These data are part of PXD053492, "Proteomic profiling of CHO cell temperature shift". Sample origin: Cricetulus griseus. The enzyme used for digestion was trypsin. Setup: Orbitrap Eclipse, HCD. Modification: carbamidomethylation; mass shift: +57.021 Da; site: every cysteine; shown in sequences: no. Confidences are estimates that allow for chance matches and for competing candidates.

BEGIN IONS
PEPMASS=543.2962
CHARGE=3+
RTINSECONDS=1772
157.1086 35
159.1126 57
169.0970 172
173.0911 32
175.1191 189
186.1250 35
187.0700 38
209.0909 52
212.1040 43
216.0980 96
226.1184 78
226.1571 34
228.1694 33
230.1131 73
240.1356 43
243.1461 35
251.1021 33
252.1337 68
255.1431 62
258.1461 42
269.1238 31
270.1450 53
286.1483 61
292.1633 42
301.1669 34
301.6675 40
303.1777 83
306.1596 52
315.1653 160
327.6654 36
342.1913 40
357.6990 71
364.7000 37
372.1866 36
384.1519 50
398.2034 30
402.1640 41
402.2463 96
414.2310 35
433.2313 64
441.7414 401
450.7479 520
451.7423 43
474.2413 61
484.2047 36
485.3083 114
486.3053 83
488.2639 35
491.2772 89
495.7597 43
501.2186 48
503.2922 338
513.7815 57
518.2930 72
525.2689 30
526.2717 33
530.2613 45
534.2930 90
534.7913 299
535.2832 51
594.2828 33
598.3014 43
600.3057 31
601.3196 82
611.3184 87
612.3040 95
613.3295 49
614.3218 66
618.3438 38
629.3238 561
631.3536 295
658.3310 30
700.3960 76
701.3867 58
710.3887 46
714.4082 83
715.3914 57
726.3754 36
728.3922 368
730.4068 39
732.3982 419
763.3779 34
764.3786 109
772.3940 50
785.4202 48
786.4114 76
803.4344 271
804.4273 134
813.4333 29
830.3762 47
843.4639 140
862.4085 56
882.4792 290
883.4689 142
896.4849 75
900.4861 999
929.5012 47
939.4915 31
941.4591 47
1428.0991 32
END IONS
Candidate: VKGESQVPATQTVQR
Estimated confidence: 0.99
Close rivals: n/a
PTMs: none
Error: -1.3 ppm
Explained intensity: 68%
Protein match: A kinase anchor protein 12 (Akap12, A0A8C2MXL0)
Residues: 1030-1044
Species: Cricetulus griseus
Precursor neutral mass: 1626.867 Da
Order taken from the database: V1-K2, G3-E4, S5-Q6
What each peak is:
  157.1086 y1-18
  169.0970 internal-PA
  173.0911 internal-AT
  175.1191 y1
  186.1250 internal-KG
  187.0700 internal-GE
  212.1040 internal-TQ-18
  216.0980 internal-SQ
  228.1694 b2
  230.1131 internal-TQ
  243.1461 y4-18^2+
  252.1337 internal-PAT-18
  270.1450 internal-PAT
  286.1483 y2-17
  303.1777 y2
  306.1596 b6-18^2+
  315.1653 b6^2+
  357.6990 y6-18^2+
  364.7000 b7^2+
  398.2034 internal-PATQ
  402.1640 internal-GESQ
  402.2463 y3
  414.2310 b4
  441.7414 y8-18^2+
  450.7479 y8^2+
  491.2772 y9-18^2+
  503.2922 y4
  611.3184 b6-18
  612.3040 b6-17
  614.3218 y5-17
  629.3238 b6
  631.3536 y5
  700.3960 a7
  710.3887 b7-18
  728.3922 b7
  732.3982 y6
  785.4202 y7-18
  786.4114 y7-17
  803.4344 y7
  882.4792 y8-18
  883.4689 y8-17
  896.4849 b9
  900.4861 y8